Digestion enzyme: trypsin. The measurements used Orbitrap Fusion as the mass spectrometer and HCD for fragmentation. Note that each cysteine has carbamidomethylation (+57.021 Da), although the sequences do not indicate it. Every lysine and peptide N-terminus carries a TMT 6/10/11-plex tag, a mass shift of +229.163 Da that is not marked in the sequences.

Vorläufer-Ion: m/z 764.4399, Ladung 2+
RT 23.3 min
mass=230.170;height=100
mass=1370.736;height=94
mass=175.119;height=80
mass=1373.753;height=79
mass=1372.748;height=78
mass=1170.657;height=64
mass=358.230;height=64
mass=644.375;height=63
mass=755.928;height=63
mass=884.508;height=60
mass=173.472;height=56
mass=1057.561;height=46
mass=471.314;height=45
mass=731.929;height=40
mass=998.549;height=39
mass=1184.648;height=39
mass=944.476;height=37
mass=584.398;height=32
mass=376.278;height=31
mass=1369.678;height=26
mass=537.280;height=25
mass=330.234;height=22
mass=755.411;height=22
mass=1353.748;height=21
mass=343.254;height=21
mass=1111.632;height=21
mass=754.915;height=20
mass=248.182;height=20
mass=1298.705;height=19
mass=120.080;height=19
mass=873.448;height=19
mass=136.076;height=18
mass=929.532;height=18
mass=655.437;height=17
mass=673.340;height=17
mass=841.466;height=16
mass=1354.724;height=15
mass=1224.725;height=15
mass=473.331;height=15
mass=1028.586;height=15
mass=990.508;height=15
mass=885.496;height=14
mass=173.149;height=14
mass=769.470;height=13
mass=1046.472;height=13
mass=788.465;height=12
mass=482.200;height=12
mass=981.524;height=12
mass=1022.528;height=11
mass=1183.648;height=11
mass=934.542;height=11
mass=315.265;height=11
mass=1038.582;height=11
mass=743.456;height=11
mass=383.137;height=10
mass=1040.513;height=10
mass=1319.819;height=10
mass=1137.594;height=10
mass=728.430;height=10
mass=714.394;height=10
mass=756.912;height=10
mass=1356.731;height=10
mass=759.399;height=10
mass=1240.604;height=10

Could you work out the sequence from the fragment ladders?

The precursor, m/z 764.4399 with charge state 2+, has neutral mass 1526.865 Da.

Series: y; read from: C-terminus; start: water plus a proton (19.018):
y1 175.119: +156.101 = R
y(n) 644.375: +469.256 = an open gap
y(n) 759.399: +115.024 = D
y(n) 873.448: +114.049 = N
y(n) 944.476: +71.028 = A
y(n) 1057.561: +113.085 = L/I
y(n) 1170.657: +113.096 = L/I
How far from the last y ion to MH+? 357.22 = Q with the terminal +229.16

b fragments, read from the N-terminus, starting with one proton (1.007):
b1 358.230: +357.223 = Q with the terminal +229.16
b2 471.314: +113.084 = L/I
b3 584.398: +113.084 = L/I
b4 655.437: +71.039 = A
b5 769.470: +114.033 = N
b6 884.508: +115.038 = D
b7 998.549: +114.041 = N
b8 1111.632: +113.083 = L/I
b9 1224.725: +113.093 = L/I
b10 1353.748: +129.023 = E
Last b -> MH+ - H2O (whole peptide): 156.11 = R

The matching sequence is QLIANDNLLER, which has a calculated mass of 1526.862 Da. The mass differences alone cannot distinguish L from I.

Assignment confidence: secure, 99%
Assigned peaks: 175.119 = y1, 230.170 = intact tag, 330.234 = a1, 358.230 = b1, 471.314 = b2, 584.398 = b3, 644.375 = y5, 655.437 = b4, 755.928 = precursor-NH3^2, 759.399 = y6, 769.470 = b5, 873.448 = y7, 884.508 = b6, 944.476 = y8, 981.524 = b7-NH3, 998.549 = b7, 1057.561 = y9, 1111.632 = b8, 1170.657 = y10, 1224.725 = b9, 1353.748 = b10